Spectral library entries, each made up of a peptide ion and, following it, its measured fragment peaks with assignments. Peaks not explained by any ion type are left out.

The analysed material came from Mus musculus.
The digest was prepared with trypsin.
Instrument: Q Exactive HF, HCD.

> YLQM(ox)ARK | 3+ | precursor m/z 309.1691
101.0712(33) immonium Q
104.0532(41) immonium M
129.1022(280) y1-H2O
130.0865(203) y1-NH3
136.0757(999) immonium Y
147.1130(226) y1
249.1593(108) a2
286.1896(29) y2-NH3
303.2149(40) y2
316.6637(144) y5-NH3++
325.1773(29) y5++
349.7188(52) y6-CH4SO++
374.2532(214) y3
381.7191(133) y6++
457.2895(99) y4-CH4SO
521.2880(95) y4
649.3466(86) y5
How sure: 0.99

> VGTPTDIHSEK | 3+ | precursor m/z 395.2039
110.0717(589) immonium H
129.1024(966) a2
130.0867(672) y1-NH3
147.1129(574) y1
157.0970(274) b2
258.1440(93) b3
307.1694(240) y5++
314.1348(88) int(PTD)
363.1864(290) y3
454.7287(135) b9++
463.7324(999) y8++
500.2478(246) y4
533.7640(391) y10-H2O++
613.3315(212) y5
728.3618(326) y6
829.4052(614) y7
926.4557(336) y8
How sure: 0.99

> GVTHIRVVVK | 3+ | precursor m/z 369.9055
110.0716(229) immonium H
112.0876(69) immonium R-NH3
129.1025(999) a2
130.0864(296) y1-NH3
147.1130(378) y1
157.0972(113) b2
214.1534(71) y4-NH3++
246.1815(62) y2
317.8758(79) y8+++
357.2569(34) y6++
363.9031(65) precursor-H2O+++
425.7860(152) y7++
476.3109(300) y8++
713.5057(79) y6
How sure: 0.99

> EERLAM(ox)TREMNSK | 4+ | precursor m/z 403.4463
101.1072(60) immonium K
102.0554(97) a1
129.1025(759) y1-H2O
130.0865(343) y1-NH3
147.1127(476) y1
199.0923(55) b3-H2O++
234.1447(264) y2
348.1868(78) y3
382.6905(79) y6++
397.1835(999) b3-H2O
433.2139(315) y7++
474.7346(377) y8-CH4SO++
494.5772(77) y12+++
498.2161(55) y8-NH3++
506.7290(333) y8++
510.2654(670) b4-H2O
542.2526(91) y9++
557.7703(83) b9-H2O++
581.3068(244) b5-H2O
682.3541(208) b6-CH4SO
How sure: 0.95